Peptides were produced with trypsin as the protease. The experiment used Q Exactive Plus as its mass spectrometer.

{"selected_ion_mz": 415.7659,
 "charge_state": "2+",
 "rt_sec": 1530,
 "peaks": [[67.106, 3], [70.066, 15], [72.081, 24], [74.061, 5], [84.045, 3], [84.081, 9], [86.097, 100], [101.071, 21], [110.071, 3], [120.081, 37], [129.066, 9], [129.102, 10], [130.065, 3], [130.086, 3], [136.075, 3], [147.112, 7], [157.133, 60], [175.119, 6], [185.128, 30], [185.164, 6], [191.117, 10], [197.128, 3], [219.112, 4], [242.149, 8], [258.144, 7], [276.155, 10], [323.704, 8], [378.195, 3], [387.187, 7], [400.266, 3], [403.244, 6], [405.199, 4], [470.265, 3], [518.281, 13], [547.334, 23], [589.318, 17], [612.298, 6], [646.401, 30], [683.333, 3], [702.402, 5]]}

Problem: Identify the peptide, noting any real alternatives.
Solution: {"ALVFRPK": "90%"}

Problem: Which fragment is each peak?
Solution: 70.066 [imm. P], 72.081 [imm. V], 84.081 [imm. K-NH3], 86.097 [imm. L/I], 120.081 [imm. F], 129.102 [y1-H2O], 130.086 [y1-NH3], 147.112 [y1], 157.133 [a2], 185.128 [b2], 323.704 [y5(2+)], 400.266 [y3], 403.244 [internal VFR], 547.334 [y4], 646.401 [y5]

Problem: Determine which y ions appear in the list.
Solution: y1, y3, y4 and y5.

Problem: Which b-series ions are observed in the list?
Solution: b2.